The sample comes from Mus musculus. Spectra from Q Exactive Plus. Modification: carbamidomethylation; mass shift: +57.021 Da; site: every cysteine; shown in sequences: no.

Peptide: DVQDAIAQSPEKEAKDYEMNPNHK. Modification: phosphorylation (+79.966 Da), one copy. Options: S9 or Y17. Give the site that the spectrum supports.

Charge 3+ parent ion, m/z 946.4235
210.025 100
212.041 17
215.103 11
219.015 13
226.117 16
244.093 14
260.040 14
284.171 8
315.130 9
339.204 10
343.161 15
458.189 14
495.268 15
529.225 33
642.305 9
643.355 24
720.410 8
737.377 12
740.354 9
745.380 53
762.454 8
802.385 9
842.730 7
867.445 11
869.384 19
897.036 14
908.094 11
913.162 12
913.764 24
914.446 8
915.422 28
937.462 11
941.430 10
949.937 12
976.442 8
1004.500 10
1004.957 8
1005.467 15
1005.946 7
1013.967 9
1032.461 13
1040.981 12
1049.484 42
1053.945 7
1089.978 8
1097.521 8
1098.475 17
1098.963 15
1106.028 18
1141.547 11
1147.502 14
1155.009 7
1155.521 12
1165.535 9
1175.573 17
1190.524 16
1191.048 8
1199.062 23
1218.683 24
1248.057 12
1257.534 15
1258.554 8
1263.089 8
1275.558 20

The signal assigned to y15++ at 915.422, y9+ at 1147.502 and y10+ at 1275.558 is compatible with S9 and not with Y17. Localized to S9: DVQDAIAQS[+79.9663]PEKEAKDYEMNPNHK.

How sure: very strong, 99%
Assigned peaks:
284.17,y2+
495.27,y4+
740.35,y6+
869.38,y7+
1032.46,y8+
1147.50,y9+
1275.56,y10+
802.39,y13++
915.42,y15++
1098.48,y18++
1155.01,y19++
1190.52,y20++
1248.06,y21++
215.10,b2+
343.16,b3+
458.19,b4+
529.23,b5+
642.31,b6+
1049.48,b18++
1257.53,y10-H2O+
1258.55,y10-NH3+
949.94,y16-H3PO4++
1013.97,y17-H3PO4++
1053.95,y17-H2O++
1089.98,y18-NH3++
1106.03,y19-H3PO4++
1141.55,y20-H3PO4++
1199.06,y21-H3PO4++
1263.09,y22-H3PO4++
976.44,b17-NH3++
913.76,precursor-H3PO4+++
244.09,int QD
315.13,int QDA
1098.96,y18++ 13C
1155.52,y19++ 13C